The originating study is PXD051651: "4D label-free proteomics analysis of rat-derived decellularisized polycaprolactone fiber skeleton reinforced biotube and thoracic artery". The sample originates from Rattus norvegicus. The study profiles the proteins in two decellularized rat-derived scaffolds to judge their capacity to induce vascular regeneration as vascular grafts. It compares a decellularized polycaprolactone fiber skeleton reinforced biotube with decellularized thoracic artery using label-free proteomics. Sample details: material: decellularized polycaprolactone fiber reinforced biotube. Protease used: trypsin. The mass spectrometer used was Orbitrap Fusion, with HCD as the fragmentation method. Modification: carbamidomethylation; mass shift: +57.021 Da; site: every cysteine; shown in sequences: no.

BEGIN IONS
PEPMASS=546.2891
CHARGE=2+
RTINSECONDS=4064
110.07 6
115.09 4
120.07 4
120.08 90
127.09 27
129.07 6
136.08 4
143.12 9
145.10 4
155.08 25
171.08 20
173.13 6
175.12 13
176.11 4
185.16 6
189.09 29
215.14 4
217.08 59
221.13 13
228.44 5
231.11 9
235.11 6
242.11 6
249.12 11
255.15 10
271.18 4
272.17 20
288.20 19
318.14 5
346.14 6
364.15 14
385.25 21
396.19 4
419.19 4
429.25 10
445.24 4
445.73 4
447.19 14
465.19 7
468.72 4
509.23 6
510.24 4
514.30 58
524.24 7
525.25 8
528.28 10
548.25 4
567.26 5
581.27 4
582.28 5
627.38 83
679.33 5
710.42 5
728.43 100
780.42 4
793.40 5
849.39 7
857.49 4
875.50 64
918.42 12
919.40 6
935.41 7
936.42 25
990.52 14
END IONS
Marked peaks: 175.12 -> y1 +R; 272.17 -> y2 +P; 385.25 -> y3 +L; 514.30 -> y4 +E; 627.38 -> y5 +L; 728.43 -> y6 +T; 875.50 -> y7 +F; 990.52 -> y8 +D; 217.08 -> b2 +TD; 364.15 -> b3 +F; 465.19 -> b4 +T; 255.15 -> y2-NH3; 710.42 -> y6-H2O; 857.49 -> y7-H2O; 429.25 -> y7-H2O++; 346.14 -> b3-H2O; 447.19 -> b4-H2O; 189.09 -> a2; 215.14 -> int(TL); 221.13 -> int(FT-CO); 231.11 -> int(FT-H2O); 249.12 -> int(FT); 120.08 -> imm F
Candidate: TDFTLELPR - 99%
Mass error: -2.0 ppm
Precursor neutral mass: 1090.564 Da